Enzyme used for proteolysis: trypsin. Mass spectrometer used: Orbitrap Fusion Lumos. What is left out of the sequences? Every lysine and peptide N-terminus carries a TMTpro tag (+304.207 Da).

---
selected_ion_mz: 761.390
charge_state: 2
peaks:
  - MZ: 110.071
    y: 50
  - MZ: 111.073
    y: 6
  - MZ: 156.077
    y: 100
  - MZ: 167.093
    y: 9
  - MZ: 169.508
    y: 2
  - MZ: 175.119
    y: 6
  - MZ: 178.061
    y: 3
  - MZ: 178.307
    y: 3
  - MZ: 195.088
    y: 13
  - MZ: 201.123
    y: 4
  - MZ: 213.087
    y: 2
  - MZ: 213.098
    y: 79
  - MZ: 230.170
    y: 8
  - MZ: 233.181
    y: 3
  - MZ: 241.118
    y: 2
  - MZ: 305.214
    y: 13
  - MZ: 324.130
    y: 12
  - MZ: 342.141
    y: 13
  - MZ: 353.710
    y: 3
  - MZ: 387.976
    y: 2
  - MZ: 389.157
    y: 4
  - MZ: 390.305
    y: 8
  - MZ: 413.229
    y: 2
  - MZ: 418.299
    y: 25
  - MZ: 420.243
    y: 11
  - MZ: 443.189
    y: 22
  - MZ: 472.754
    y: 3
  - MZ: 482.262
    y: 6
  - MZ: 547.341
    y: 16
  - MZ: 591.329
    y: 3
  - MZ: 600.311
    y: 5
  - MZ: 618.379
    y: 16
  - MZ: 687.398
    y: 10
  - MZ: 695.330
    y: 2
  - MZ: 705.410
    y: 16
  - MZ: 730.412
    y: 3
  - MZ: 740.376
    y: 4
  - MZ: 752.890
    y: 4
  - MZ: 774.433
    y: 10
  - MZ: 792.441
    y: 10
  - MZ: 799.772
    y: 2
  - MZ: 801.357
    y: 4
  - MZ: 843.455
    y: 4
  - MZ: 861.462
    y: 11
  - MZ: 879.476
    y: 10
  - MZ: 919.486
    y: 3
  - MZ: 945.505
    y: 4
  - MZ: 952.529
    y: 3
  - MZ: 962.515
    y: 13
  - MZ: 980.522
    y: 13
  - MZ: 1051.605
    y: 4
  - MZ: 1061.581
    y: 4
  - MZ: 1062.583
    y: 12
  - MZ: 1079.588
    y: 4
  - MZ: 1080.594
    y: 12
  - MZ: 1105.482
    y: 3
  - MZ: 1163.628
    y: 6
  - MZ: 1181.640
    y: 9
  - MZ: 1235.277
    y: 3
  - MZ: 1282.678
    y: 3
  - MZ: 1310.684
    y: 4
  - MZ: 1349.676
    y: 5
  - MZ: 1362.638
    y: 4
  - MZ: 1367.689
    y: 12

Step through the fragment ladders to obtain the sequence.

The precursor at m/z 761.390, charge 2+, has a neutral mass of 1520.765 Da.

y-ion ladder, read starting at the C-terminus, from H2O plus a proton (19.018):
y1 156.077: +137.059 = H
y2 213.098: +57.021 = G
y3 342.141: +129.043 = E
y4 443.189: +101.048 = T
Interval from the last y ion to the full peptide (MH+): 1078.58 = unidentified residues

b series, read from the N-terminus, starting from a proton (1.007):
b1 418.299: +417.292 = L/I with the terminal +304.21
b2 547.341: +129.042 = E
b3 618.379: +71.038 = A
b4 705.410: +87.031 = S
b5 792.441: +87.031 = S
b6 879.476: +87.035 = S
b7 980.522: +101.046 = T
b8 1079.588: +99.066 = V

The peptide comes out as IEASSSTVTEGH, calculated mass 1520.764 Da. The steps do not tell L from I, so the letters chosen there are not shown by the ladders.

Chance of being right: 99%
Assigned peaks:
| m/z | ion |
|---|---|
| 110.071 | imm H |
| 111.073 | imm H M+1 |
| 156.077 | y1 |
| 195.088 | y2-H2O |
| 201.123 | internal-TV |
| 213.098 | y2 |
| 305.214 | whole tag |
| 324.130 | y3-H2O |
| 342.141 | y3 |
| 390.305 | a1 |
| 418.299 | b1 |
| 443.189 | y4 |
| 547.341 | b2 |
| 618.379 | b3 |
| 687.398 | b4-H2O |
| 705.410 | b4 |
| 774.433 | b5-H2O |
| 792.441 | b5 |
| 861.462 | b6-H2O |
| 879.476 | b6 |
| 952.529 | a7 |
| 962.515 | b7-H2O |
| 980.522 | b7 |
| 1061.581 | b8-H2O |
| 1079.588 | b8 |